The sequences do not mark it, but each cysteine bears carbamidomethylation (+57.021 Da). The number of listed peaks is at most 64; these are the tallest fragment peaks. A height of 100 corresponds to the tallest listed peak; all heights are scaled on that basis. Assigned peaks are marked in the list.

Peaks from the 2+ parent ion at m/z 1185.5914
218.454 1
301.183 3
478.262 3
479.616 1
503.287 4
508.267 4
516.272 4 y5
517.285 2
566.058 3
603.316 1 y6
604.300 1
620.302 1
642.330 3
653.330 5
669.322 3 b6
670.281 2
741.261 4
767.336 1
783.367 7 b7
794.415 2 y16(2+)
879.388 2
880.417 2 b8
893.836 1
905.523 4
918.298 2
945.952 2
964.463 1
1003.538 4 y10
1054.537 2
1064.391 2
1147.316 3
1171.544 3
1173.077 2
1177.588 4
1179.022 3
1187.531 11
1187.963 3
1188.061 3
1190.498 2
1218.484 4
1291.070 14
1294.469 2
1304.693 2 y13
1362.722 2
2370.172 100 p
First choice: YSAAIYNPEGSITVTVTSPSGQK - highly likely, 90%
Calculated monoisotopic mass: 2369.1751 Da; Precursor error: -2.9 ppm; Share of listed intensity explained: 53%; Backbone bonds with an ion: 7 of 22; Measured neutral mass: 2369.168 Da; Order not fixed by the main ion series: Y1-Y6, E9-G10, S11-T13, V14-T17, P19-K23

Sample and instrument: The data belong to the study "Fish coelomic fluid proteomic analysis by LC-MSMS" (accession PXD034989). For digestion, trypsin was used. Acquisition instrument: timsTOF Pro.